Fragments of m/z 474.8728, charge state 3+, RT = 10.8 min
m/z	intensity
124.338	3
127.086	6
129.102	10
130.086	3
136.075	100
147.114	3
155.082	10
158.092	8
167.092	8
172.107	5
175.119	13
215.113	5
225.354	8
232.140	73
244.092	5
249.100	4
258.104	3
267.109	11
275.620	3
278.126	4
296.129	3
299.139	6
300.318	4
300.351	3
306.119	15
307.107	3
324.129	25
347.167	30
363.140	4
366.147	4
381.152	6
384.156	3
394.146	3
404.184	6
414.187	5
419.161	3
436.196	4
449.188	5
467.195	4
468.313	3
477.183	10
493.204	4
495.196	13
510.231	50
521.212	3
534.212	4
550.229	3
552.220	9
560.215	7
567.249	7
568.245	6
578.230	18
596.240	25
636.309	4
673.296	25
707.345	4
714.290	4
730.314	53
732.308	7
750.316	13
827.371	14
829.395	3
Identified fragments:
y1 +R	175.119
y2 +G	232.140
y3 +D	347.167
y4 +Y	510.231
y5 +Y	673.296
y6 +G	730.314
y7 +P	827.371
y7(2+)	414.187
b2 +(+57.02)-EH	324.129
b3 +G	381.152
b4 +N	495.196
b5 +T	596.240
b7 +PG	750.316
y1-17	158.092
y2-17	215.113
y4-17	493.204
b2-18	306.119
b3-18	363.140
b4-18	477.183
b5-18	578.230
b7-18	732.308
a5	568.245
int PG-28	127.086
int PG	155.082
int GYY	384.156
immonium Y	136.075
Call: (+57.02)-EHGNTPGYYDGR
How sure: 0.60
Also possible: EH(+57.02)GNTPGYYDGR (confidence 0.10)
The peaks do not settle the modification site.
Observed mass: 1421.597 Da

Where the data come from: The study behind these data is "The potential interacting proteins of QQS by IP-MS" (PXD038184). The analysed material came from Arabidopsis thaliana. Sample details: material: anthers; time: flower stage 12-15; extract: immunoprecipitate. The proteins were cleaved with trypsin. MS2 spectra: HCD, acquired on LTQ.